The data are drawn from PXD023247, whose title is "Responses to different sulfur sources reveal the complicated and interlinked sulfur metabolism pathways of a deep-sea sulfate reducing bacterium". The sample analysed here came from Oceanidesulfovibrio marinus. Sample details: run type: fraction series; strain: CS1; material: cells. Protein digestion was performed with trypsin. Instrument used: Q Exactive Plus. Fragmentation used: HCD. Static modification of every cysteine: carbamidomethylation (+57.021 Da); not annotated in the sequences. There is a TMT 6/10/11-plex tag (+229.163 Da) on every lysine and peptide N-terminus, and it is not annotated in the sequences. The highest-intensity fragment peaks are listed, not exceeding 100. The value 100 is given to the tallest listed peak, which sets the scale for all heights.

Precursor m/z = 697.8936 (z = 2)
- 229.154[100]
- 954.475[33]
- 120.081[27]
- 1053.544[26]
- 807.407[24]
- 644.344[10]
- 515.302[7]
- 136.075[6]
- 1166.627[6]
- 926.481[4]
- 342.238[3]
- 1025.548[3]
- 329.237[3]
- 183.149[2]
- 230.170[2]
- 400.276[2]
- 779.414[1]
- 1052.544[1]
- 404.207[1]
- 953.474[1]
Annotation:
ion	m/z
y2 +PL	229.154
y3 +I	342.238
b1 +V	329.237
b2 +A	400.276
b3 +D	515.302
b4 +E	644.344
b5 +Y	807.407
b6 +F	954.475
b7 +V	1053.544
b8 +I	1166.627
a5	779.414
a6	926.481
a7	1025.548
F immonium	120.081
Y immonium	136.075
intact tag	230.170
Sequence: VADEYFVIPL
ID confidence: 0.99
Modifications: only the fixed ones
Matched intensity: 98%
Bonds covered: 8 of 9
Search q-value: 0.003
Cleavage: one end was not made by the enzyme
Stretches of unproven order: P9-L10